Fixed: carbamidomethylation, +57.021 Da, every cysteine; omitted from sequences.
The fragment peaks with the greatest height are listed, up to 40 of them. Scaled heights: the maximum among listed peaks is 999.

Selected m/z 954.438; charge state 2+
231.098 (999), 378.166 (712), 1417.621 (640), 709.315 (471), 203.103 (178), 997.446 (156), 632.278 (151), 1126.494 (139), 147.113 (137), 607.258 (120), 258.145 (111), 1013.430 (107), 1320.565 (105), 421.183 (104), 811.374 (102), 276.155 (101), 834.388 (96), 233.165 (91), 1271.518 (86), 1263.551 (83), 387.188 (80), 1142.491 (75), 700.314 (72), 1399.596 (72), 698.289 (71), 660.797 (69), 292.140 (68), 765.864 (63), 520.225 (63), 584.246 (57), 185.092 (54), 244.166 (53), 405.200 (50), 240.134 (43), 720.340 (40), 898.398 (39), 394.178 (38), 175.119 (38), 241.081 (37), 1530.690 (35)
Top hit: TEFLPGHEYNLSDEEK
Confidence in the match: confident
Theoretical neutral mass: 1906.8585 Da
Species: Caenorhabditis elegans
Residues whose order the peaks leave open: T1-E2
Explained peaks: 147.113 (y1) | 276.155 (y2) | 405.200 (y3) | 520.225 (y4) | 607.258 (y5) | 720.340 (y6) | 834.388 (y7) | 997.446 (y8) | 1126.494 (y9) | 1263.551 (y10) | 632.278 (y10++) | 1320.565 (y11) | 660.797 (y11++) | 1417.621 (y12) | 709.315 (y12++) | 765.864 (y13++) | 231.098 (b2) | 378.166 (b3) | 258.145 (y2-H2O) | 387.188 (y3-H2O) | 700.314 (y12-H2O++) | 203.103 (a2) | 292.140 (internal-PGH) | 421.183 (internal-PGHE) | 584.246 (internal-PGHEY) | 698.289 (internal-PGHEYN)

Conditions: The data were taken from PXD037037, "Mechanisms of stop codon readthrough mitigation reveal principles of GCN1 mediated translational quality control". The study's record names Caenorhabditis elegans and Homo sapiens. Digestion was done with trypsin. Acquisition details: instrument Q Exactive HF, fragmentation HCD.